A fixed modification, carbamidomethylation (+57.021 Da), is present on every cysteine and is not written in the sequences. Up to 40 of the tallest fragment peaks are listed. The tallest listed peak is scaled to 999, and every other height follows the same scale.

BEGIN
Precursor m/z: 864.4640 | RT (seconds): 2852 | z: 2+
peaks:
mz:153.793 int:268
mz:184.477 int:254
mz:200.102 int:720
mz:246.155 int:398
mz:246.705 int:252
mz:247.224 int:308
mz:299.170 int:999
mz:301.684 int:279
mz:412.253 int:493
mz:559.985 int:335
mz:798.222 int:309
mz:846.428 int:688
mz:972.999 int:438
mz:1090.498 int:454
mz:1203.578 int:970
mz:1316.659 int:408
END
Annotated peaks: [(200.102, "b2+"), (246.155, "y2+"), (299.170, "b3+"), (412.253, "b4+"), (846.428, "y8+"), (1090.498, "y10+"), (1203.578, "y11+"), (1316.659, "y12+")]
Best hit: AQVLILDEPTSSLDAR
Est. probability: 90%
Other contenders: none
PTMs: none
Monoisotopic mass: 1726.9101 Da
Precursor mass error: +1.9 ppm
Share of listed intensity explained: 68%
Bonds covered: 7 of 15
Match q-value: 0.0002
Neutral mass: 1726.913 Da

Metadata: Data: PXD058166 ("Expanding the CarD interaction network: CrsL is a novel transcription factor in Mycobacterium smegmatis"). organism=Mycolicibacterium smegmatis. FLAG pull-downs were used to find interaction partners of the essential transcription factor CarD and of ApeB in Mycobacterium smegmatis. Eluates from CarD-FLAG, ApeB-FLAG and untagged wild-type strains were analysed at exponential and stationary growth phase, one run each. Proteins were digested with trypsin. MS instrument: Orbitrap Fusion Lumos | fragmentation: HCD.